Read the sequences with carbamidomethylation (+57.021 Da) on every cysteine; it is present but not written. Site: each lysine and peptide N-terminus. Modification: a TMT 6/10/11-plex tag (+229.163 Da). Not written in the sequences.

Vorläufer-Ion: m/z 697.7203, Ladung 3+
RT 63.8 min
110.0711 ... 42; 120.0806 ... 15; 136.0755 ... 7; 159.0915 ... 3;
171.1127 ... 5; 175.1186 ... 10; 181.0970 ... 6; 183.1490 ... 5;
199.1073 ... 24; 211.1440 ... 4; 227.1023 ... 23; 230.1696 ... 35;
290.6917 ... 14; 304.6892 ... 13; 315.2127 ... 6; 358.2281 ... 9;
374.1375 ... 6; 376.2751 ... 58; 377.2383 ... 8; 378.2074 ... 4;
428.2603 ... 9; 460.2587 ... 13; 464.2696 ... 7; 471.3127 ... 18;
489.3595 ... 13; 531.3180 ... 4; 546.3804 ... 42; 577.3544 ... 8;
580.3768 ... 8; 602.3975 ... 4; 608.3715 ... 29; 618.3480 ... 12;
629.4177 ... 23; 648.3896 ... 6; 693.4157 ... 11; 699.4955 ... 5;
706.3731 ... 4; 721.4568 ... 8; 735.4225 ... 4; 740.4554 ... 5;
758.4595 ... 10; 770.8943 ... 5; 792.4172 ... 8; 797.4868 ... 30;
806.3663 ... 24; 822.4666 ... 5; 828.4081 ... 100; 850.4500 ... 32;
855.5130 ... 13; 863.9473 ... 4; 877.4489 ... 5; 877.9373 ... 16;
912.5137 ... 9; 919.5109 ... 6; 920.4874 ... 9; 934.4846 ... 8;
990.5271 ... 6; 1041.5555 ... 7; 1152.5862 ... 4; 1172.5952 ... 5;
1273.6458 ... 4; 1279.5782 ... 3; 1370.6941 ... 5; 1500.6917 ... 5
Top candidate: QLHIPTMEN[Deamidated]GPELILR (high, 99%)
Modifications: deamidation on N9
Intensity explained: 27%
Backbone bonds with an ion: 10 of 15
Protein's organism: Mus musculus
Neutral mass: 2090.139 Da
Fragment assignments:
110.0711 ... 42 imm(H); 120.0806 ... 15 none; 136.0755 ... 7 none; 159.0915 ... 3 none;
171.1127 ... 5 none; 175.1186 ... 10 y1; 181.0970 ... 6 none; 183.1490 ... 5 none;
199.1073 ... 24 none; 211.1440 ... 4 none; 227.1023 ... 23 none; 230.1696 ... 35 tag ion;
290.6917 ... 14 none; 304.6892 ... 13 b3²⁺; 315.2127 ... 6 none; 358.2281 ... 9 b1;
374.1375 ... 6 none; 376.2751 ... 58 none; 377.2383 ... 8 none; 378.2074 ... 4 none;
428.2603 ... 9 none; 460.2587 ... 13 none; 464.2696 ... 7 none; 471.3127 ... 18 b2;
489.3595 ... 13 none; 531.3180 ... 4 none; 546.3804 ... 42 none; 577.3544 ... 8 none;
580.3768 ... 8 a3; 602.3975 ... 4 none; 608.3715 ... 29 b3; 618.3480 ... 12 none;
629.4177 ... 23 none; 648.3896 ... 6 none; 693.4157 ... 11 none; 699.4955 ... 5 none;
706.3731 ... 4 none; 721.4568 ... 8 b4; 735.4225 ... 4 none; 740.4554 ... 5 none;
758.4595 ... 10 none; 770.8943 ... 5 none; 792.4172 ... 8 none; 797.4868 ... 30 y7;
806.3663 ... 24 none; 822.4666 ... 5 none; 828.4081 ... 100 none; 850.4500 ... 32 none;
855.5130 ... 13 none; 863.9473 ... 4 none; 877.4489 ... 5 none; 877.9373 ... 16 none;
912.5137 ... 9 y8; 919.5109 ... 6 none; 920.4874 ... 9 none; 934.4846 ... 8 none;
990.5271 ... 6 none; 1041.5555 ... 7 y9; 1152.5862 ... 4 none; 1172.5952 ... 5 y10;
1273.6458 ... 4 y11; 1279.5782 ... 3 none; 1370.6941 ... 5 y12; 1500.6917 ... 5 none

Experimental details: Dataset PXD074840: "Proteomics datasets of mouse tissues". Taxonomy: Mus musculus. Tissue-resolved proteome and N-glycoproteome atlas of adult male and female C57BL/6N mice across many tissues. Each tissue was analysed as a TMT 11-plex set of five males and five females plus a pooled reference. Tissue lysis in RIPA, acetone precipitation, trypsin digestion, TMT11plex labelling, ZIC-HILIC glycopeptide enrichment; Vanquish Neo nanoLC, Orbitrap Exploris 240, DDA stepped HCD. Sample conditions: strain: C57BL/6N; sex: male and female mixed in TMT set. The proteins were cleaved with trypsin. Mass spectrometer Orbitrap Exploris 240, fragmentation HCD.